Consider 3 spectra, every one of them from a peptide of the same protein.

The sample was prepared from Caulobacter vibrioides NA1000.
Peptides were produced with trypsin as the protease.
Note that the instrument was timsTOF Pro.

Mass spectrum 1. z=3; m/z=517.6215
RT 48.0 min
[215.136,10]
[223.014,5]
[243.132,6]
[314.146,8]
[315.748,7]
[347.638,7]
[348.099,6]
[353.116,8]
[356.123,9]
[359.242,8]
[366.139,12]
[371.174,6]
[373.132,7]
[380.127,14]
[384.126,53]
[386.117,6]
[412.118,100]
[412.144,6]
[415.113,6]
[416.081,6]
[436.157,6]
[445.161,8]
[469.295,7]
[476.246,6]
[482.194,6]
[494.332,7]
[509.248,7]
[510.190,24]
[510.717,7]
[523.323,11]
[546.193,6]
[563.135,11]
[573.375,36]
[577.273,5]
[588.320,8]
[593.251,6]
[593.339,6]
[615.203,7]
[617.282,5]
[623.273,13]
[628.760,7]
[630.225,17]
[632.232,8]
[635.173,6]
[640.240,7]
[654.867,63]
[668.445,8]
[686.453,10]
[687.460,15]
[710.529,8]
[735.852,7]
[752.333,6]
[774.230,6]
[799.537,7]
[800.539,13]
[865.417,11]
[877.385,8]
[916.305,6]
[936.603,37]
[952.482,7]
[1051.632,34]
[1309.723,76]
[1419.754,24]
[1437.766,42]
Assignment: LQ[+0.9840]DAADHLLTIIAR [98%]
Assignments: a2 = 215.14, b2 = 243.13, y3 = 359.24, y5 = 573.38, y12^2 = 654.87, y6-H2O = 668.45, y6 = 686.45, b7 = 752.33, y7 = 799.54, b8 = 865.42, y8 = 936.60, y9 = 1051.63, y13-H2O = 1419.75, y13 = 1437.77

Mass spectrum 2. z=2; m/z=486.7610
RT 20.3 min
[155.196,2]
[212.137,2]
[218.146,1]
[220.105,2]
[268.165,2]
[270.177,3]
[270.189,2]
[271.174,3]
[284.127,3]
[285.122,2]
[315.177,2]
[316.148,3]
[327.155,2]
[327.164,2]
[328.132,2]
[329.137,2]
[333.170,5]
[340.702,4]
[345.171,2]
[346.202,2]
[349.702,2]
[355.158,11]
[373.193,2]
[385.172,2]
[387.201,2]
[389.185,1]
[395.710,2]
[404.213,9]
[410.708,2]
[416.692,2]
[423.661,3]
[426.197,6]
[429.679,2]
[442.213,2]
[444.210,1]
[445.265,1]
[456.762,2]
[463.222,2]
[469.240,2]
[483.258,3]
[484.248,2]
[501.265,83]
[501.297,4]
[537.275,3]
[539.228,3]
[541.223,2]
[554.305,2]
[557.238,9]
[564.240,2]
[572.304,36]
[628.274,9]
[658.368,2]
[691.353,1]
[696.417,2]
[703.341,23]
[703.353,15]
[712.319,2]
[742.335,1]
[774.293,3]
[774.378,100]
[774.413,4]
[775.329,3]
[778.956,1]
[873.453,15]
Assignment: VVAMAPADAK [99%]
Assignments: y2 = 218.15, b3 = 270.18, y3-NH3 = 316.15, int(APAD) = 355.16, y4 = 404.21, y5-H2O = 483.26, y5 = 501.27, y6 = 572.30, y7 = 703.34, y8 = 774.38, y9 = 873.45

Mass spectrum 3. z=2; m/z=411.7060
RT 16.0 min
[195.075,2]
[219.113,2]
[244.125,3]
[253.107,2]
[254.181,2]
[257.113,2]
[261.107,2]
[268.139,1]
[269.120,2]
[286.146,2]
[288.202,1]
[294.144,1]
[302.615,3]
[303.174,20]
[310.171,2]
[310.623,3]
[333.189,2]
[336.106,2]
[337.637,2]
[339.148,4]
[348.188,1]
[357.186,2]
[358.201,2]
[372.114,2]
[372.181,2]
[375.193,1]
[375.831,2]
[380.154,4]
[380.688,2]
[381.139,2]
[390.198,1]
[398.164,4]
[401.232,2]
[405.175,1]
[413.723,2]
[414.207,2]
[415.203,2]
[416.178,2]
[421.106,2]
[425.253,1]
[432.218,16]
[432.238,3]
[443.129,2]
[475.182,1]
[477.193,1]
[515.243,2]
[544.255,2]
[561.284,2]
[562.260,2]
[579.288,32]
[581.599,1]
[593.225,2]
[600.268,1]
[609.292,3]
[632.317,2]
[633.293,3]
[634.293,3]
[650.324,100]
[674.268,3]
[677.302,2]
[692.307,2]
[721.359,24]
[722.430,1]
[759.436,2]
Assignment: TAAFEQR [99%]
Assignments: int(AF) = 219.11, b3 = 244.13, y2-NH3 = 286.15, y2 = 303.17, int(FEQ) = 405.18, y3-H2O = 414.21, y3 = 432.22, y4-H2O = 561.28, y4-NH3 = 562.26, y4 = 579.29, y5-H2O = 632.32, y5-NH3 = 633.29, y5 = 650.32, y6 = 721.36

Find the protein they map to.
Thioredoxin (CCNA_00109, A0A0H3C5Z7).

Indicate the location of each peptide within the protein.
VVAMAPADAK (186-195), TAAFEQR (216-222), LQDAADHLLTIIAR (246-259).

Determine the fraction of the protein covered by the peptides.
Covered residues: 31/299 (10%).